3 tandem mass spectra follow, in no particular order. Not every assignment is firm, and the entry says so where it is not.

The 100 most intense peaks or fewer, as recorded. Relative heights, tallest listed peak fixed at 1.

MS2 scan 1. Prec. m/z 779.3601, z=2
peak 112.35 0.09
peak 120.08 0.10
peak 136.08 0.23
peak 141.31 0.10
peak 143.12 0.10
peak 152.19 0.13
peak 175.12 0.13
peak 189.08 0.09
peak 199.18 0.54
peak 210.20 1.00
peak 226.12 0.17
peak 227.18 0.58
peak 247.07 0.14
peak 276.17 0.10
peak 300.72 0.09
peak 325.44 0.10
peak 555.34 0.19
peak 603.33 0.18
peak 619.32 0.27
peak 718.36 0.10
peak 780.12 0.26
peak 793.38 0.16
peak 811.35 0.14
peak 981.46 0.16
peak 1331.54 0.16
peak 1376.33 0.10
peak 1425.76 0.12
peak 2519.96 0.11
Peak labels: {"175.12": "y(1)", "276.17": "y(2)", "603.33": "y(5)", "718.36": "y(6)", "1331.54": "y(11)", "227.18": "b(2)", "199.18": "a(2)", "136.08": "immonium Y"}
Putative IDs:
1) ILMDM[+15.9949]GYDPMVTR (80%)
2) ILM[+15.9949]DMGYDPMVTR (5%)
Localization is not certain.

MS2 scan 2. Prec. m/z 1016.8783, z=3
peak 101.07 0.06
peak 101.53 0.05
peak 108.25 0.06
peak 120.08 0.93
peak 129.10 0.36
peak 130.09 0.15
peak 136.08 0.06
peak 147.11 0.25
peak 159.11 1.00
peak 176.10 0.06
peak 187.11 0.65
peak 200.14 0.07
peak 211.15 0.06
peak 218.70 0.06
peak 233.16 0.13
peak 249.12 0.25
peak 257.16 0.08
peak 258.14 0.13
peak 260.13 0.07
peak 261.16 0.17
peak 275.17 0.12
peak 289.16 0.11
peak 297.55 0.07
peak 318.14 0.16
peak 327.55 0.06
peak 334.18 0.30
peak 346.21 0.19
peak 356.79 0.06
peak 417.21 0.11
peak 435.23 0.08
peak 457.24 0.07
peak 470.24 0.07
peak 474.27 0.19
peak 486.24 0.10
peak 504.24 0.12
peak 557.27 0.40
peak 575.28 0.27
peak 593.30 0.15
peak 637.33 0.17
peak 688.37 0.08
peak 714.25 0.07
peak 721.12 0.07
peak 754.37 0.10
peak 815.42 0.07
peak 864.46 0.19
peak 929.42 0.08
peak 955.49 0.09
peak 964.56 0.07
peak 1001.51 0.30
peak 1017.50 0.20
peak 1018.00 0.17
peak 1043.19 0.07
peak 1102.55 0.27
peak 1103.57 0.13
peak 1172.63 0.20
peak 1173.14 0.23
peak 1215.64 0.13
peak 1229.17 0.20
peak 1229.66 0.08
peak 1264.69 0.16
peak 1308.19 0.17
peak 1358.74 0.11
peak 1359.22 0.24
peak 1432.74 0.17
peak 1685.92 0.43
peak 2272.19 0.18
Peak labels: {"147.11": "y(1)", "275.17": "y(2)", "346.21": "y(3)", "474.27": "y(4)", "637.33": "y(5)", "864.46": "y(7)", "1001.51": "y(8)", "1102.55": "y(9)", "1215.64": "y(10)", "1685.92": "y(14)", "964.56": "y(16)^2", "2272.19": "y(19)", "187.11": "b(2)", "334.18": "b(3)", "435.23": "b(4)", "593.30": "b(6)", "129.10": "y(1)-18", "130.09": "y(1)-17", "257.16": "y(2)-18", "258.14": "y(2)-17", "457.24": "y(4)-17", "417.21": "b(4)-18", "504.24": "b(5)-18", "575.28": "b(6)-18", "688.37": "b(7)-18", "159.11": "a(2)", "211.15": "int(PI)", "233.16": "int(IF-28)", "249.12": "int(FT)", "261.16": "int(IF)", "101.07": "immonium Q", "120.08": "immonium F", "136.08": "immonium Y"}
Putative IDs:
1) SVFTSALANETNKPIFLITHNLYQAQK (99%)
Share of listed intensity explained: 66%
From protein: Transcription-repair-coupling factor (mfd, P37474)
Position in protein: 39-65
Species: Bacillus subtilis
Order not fixed by the main ion series: S1-V2, S5-A6, L7-A8, N9-T11, N12-K13, P14-L17, N21-L22

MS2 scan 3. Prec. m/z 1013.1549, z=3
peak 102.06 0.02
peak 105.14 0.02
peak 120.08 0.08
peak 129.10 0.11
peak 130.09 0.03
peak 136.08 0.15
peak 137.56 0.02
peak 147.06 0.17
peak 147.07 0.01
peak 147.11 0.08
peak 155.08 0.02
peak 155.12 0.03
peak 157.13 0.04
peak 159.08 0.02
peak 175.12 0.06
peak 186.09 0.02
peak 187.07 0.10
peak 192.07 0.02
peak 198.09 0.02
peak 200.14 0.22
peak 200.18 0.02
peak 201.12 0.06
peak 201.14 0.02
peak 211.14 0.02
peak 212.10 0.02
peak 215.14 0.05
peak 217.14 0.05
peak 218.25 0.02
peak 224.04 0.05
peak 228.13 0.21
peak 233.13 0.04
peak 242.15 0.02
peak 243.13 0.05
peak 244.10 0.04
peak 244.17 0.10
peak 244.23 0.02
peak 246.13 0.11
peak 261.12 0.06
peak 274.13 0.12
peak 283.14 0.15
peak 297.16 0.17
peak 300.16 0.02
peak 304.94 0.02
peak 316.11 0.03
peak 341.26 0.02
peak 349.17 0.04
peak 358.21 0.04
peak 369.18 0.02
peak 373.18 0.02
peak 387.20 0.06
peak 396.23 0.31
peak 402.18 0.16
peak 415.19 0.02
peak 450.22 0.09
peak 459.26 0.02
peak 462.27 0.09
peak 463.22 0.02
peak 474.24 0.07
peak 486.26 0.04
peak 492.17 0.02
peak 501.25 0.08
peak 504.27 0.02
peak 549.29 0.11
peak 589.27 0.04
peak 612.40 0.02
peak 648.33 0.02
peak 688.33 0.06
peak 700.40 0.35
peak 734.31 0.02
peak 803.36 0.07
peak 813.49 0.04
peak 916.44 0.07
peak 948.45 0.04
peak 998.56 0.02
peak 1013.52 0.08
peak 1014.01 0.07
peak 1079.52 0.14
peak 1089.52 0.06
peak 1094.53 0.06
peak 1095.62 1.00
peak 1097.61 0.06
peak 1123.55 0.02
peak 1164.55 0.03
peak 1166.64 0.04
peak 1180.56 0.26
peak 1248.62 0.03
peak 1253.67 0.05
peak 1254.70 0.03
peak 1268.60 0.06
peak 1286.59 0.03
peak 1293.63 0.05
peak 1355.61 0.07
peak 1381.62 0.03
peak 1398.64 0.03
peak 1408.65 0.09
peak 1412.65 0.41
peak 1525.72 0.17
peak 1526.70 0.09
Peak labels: {"175.12": "y(1)", "504.27": "y(4)", "700.40": "y(6)", "813.49": "y(7)", "998.56": "y(9)", "1095.62": "y(10)", "1166.64": "y(11)", "1253.67": "y(12)", "201.12": "b(2)", "486.26": "b(5)", "1398.64": "b(14)", "462.27": "y(8)-18^2", "369.18": "b(4)-18", "186.09": "int(GAG)", "283.14": "int(PGQ)", "316.11": "int(GEE)", "373.18": "int(SGEV)", "396.23": "int(PGQI)", "102.06": "immonium E", "120.08": "immonium F"}
Putative IDs:
1) LSGEVFGSAC[+71.0371]TFGAGEEASAPGQIPVSELR (90%)
From protein: 3-dehydroquinate dehydratase (aroD, P35146)
Position in protein: 214-243
Species: Bacillus subtilis

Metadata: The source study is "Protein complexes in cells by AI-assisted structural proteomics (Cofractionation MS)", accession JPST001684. Organism: Bacillus subtilis subsp. subtilis str. 168. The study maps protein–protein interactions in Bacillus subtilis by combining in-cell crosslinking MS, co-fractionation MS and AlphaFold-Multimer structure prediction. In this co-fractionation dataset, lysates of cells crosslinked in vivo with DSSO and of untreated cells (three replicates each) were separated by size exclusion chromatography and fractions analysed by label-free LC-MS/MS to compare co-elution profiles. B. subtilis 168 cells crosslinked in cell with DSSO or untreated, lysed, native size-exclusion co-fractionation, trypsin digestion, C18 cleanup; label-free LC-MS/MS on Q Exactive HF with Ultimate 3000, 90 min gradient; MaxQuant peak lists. Enzyme: trypsin.